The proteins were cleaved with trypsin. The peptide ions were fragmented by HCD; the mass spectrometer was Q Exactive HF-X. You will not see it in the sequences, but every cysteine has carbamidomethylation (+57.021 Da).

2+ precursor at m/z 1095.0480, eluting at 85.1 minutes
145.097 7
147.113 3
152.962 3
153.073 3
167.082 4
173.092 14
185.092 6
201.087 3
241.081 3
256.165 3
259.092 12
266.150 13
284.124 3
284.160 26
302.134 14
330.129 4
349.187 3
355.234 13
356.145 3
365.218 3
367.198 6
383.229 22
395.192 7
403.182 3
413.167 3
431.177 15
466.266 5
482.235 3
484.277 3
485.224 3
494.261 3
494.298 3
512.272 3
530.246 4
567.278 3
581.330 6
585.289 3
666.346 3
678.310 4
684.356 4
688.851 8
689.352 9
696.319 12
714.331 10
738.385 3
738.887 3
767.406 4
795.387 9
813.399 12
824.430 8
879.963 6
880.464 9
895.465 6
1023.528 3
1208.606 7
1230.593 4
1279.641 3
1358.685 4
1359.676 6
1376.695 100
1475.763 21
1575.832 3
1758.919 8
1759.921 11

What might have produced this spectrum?
TAEEPSVVPAGQQAGWSSFIK (0.99)

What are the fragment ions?
a2: 145.10
y1: 147.11
internal PS-H2O: 167.08
b2: 173.09
internal PS: 185.09
internal AE: 201.09
internal EE-H2O: 241.08
internal EE: 259.09
internal PSV-H2O: 266.15
b3-H2O: 284.12
internal PSV: 284.16
b3: 302.13
internal AEE: 330.13
internal EEP: 356.15
internal PSVV: 383.23
a4: 403.18
b4-H2O: 413.17
b4: 431.18
internal PAGQQ: 482.24
y4: 494.30
y5: 581.33
y13(2+): 688.85
y13(2+)+i: 689.35
b7-H2O: 696.32
b7: 714.33
y14(2+): 738.39
y14(2+)+i: 738.89
y6: 767.41
b8-H2O: 795.39
b8: 813.40
y7: 824.43
y17(2+): 879.96
y17(2+)+i: 880.46
y8: 895.47
y9: 1023.53
y11: 1208.61
y12: 1279.64
y13-H2O: 1358.69
y13-NH3: 1359.68
y13: 1376.70
y14: 1475.76
y17: 1758.92
y17+i: 1759.92

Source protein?
Oxysterol-binding protein (A0A0F7SVL9), residues 12 to 32.

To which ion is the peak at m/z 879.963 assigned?
The ion y17(2+) gives the peak at m/z 879.963; it corresponds to the last 17 residues (PSVVPAGQQAGWSSFIK), charge 2+.

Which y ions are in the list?
y1, y4, y5, y6, y7, y8, y9, y11, y12, y13, y14 and y17.